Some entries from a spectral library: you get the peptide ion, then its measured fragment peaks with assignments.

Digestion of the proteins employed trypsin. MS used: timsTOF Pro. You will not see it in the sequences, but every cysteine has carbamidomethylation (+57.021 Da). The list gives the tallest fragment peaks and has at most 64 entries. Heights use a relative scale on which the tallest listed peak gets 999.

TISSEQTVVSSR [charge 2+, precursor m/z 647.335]
1275.633 = 245
1079.532 = 999 <y10>
1062.521 = 67
1049.396 = 197
992.499 = 510 <y9>
985.396 = 171
983.404 = 115
983.374 = 121
923.488 = 104
868.331 = 108
819.413 = 69
806.323 = 97
805.345 = 68
776.426 = 294 <y7>
759.405 = 94 <y7-NH3>
758.410 = 82 <y7-H2O>
721.281 = 87
716.357 = 94
710.225 = 97
705.285 = 65
640.322 = 96
632.298 = 143
618.715 = 62
592.679 = 80
573.295 = 263
560.282 = 104
552.736 = 69
547.320 = 208 <y5>
544.596 = 81
534.303 = 70
524.230 = 119
523.255 = 100
521.179 = 100
516.229 = 75
515.244 = 69
508.745 = 73
505.227 = 62
500.232 = 75 <b5-H2O>
498.270 = 97
492.701 = 90
489.763 = 69
488.242 = 77 <y9-NH3²⁺>
485.140 = 135
477.678 = 74
476.248 = 89
472.721 = 77
459.235 = 73
448.248 = 170 <y4>
442.224 = 75
432.162 = 72
411.688 = 73
404.187 = 72
396.192 = 62
393.182 = 107
385.118 = 90
382.186 = 77
372.191 = 79
372.103 = 67
349.181 = 276 <y3>
347.099 = 63
347.020 = 71
329.190 = 100
217.078 = 103
133.864 = 88
P(correct): 0.99

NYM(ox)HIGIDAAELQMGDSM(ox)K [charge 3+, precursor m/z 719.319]
1649.758 = 90
1437.816 = 575
1360.640 = 86 <y13-CH4SO>
1258.513 = 85
1232.541 = 454
1231.535 = 144 <b11>
1167.554 = 83
1127.471 = 116
1126.477 = 94
1102.492 = 425 <b10>
1056.445 = 136
1055.444 = 62
1054.455 = 101 <y9>
1031.454 = 721 <b9>
986.445 = 120
960.421 = 863 <b8>
925.408 = 400 <y8>
896.422 = 79 <b8-CH4SO>
890.377 = 58
861.416 = 77
856.363 = 114
845.389 = 266 <b7>
817.396 = 90 <a7>
812.321 = 692 <y7>
809.397 = 74
796.401 = 61
795.294 = 408 <y7-NH3>
794.312 = 78 <y7-H2O>
755.350 = 87
748.325 = 380 <y7-CH4SO>
731.301 = 424
697.237 = 112
684.265 = 920 <y6>
675.289 = 251 <b5>
668.309 = 62 <b6-CH4SO>
666.623 = 73
655.863 = 76
620.267 = 450 <y6-CH4SO>
616.787 = 64
616.273 = 462 <b11²⁺>
607.334 = 71
607.303 = 69
606.840 = 198
553.227 = 999 <y5>
552.748 = 125
538.165 = 77
536.277 = 64
535.211 = 82 <y5-H2O>
520.558 = 57
513.727 = 58
500.228 = 57
496.208 = 98 <y4>
489.228 = 221 <y5-CH4SO>
488.228 = 65
484.224 = 91
462.205 = 103
432.206 = 67 <y4-CH4SO>
413.212 = 56
397.662 = 69 <y7-H2O²⁺>
381.180 = 96 <y3>
371.192 = 58 <ELQ internal>
286.136 = 74 <GID internal>
282.139 = 60
242.152 = 62
P(correct): 0.99

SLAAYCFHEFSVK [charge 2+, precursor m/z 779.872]
1560.868 = 215
1558.739 = 887 <precursor>
1540.728 = 103
1358.616 = 999 <y11>
1288.567 = 65
1287.580 = 765 <y10>
1216.540 = 358 <y9>
1132.478 = 34
1080.463 = 51
1053.478 = 478 <y8>
1033.561 = 57
1026.408 = 26
972.375 = 45
951.424 = 56
950.414 = 26 <b8>
922.422 = 29 <a8>
907.377 = 61
893.445 = 220 <y7>
884.343 = 54
810.311 = 32
808.307 = 75
796.351 = 30
771.411 = 37
768.343 = 31
748.359 = 35
746.383 = 318 <y6>
737.351 = 61
721.276 = 36
701.409 = 30
668.283 = 28
666.288 = 40 <b6>
657.290 = 30 <b11²⁺>
649.276 = 28
633.333 = 44
630.265 = 30
626.775 = 38
609.775 = 107
609.323 = 161 <y5>
608.775 = 103 <y9²⁺>
599.771 = 30 <y9-H2O²⁺>
585.242 = 33
582.265 = 34
580.243 = 49
574.204 = 48 <CFHE internal>
549.274 = 30
528.315 = 70
527.742 = 45
527.244 = 29 <y8²⁺>
515.250 = 34
485.214 = 32
483.194 = 27
482.230 = 43
480.281 = 257 <y4>
445.166 = 31 <CFH internal>
400.168 = 38
395.135 = 72 <AYC internal>
390.202 = 28
343.204 = 25
343.194 = 146 <b4>
334.215 = 28
315.199 = 27 <y3-H2O>
272.158 = 243 <b3>
258.143 = 29
246.199 = 26
P(correct): 0.99